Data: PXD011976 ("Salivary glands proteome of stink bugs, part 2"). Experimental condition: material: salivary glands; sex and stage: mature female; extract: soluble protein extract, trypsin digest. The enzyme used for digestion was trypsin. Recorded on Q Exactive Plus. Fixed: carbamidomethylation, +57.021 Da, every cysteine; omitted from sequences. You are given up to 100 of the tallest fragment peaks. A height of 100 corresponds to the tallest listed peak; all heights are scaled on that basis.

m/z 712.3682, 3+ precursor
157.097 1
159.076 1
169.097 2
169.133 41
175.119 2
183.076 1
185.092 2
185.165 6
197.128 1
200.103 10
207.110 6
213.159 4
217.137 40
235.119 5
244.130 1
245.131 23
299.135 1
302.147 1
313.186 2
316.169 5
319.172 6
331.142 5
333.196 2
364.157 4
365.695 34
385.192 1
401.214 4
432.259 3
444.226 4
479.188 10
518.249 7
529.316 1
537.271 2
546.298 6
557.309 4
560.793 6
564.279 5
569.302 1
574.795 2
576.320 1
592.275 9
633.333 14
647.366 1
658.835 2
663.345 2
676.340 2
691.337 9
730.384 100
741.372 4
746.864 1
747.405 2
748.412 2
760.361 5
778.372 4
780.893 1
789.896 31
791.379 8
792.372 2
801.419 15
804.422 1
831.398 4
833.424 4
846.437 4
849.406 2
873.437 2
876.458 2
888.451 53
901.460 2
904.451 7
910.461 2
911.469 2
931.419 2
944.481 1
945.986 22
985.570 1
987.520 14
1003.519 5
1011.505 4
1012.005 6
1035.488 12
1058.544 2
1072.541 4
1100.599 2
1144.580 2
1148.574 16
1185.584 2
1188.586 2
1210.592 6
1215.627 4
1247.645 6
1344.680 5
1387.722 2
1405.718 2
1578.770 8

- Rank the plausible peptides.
  LMAQIPHEDIVSAPSNLSGR
Confidence: very high

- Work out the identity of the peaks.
  m/z 157.10: int PS-CO
m/z 159.08: int SA
m/z 169.10: int AP
m/z 175.12: y(1)
m/z 185.09: int PS
m/z 185.17: int IV-CO
m/z 200.10: int AQ
m/z 213.16: int IV
m/z 217.14: a(2)
m/z 235.12: int PH
m/z 245.13: b(2)
m/z 299.14: int PSN
m/z 302.15: y(3)-NH3
m/z 313.19: int AQI
m/z 316.17: b(3)
m/z 319.17: y(3)
m/z 331.14: int MAQ
m/z 365.70: y(7)++
m/z 401.21: y(8)++
m/z 432.26: y(4)
m/z 444.23: b(4)
m/z 479.19: int PHED
m/z 518.25: b(9)++
m/z 529.32: a(5)
m/z 546.30: y(5)
m/z 557.31: b(5)
m/z 574.80: b(10)++
m/z 592.28: int PHEDI
m/z 633.33: y(6)
m/z 658.84: b(12)-H2O++
m/z 691.34: int PHEDIV
m/z 730.38: y(7)
m/z 741.37: y(14)++
m/z 780.89: y(15)-H2O++
m/z 789.90: y(15)++
m/z 801.42: y(8)
m/z 846.44: y(16)++
m/z 888.45: y(9)
m/z 901.46: y(17)-H2O++
m/z 910.46: y(17)++
m/z 945.99: y(18)++
m/z 987.52: y(10)
m/z 1011.51: y(19)++
m/z 1012.01: y(19)++ M+1
m/z 1035.49: b(9)
m/z 1100.60: y(11)
m/z 1148.57: b(10)
m/z 1215.63: y(12)
m/z 1247.65: b(11)
m/z 1344.68: y(13)
m/z 1405.72: b(13)

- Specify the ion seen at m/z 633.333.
  The annotation at m/z 633.333 is y(6), which stands for the last 6 residues (SNLSGR), charge 1+.

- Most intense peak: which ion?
  m/z: 730.384 | Ion: y(7) | Description: the last 7 residues (PSNLSGR), charge 1+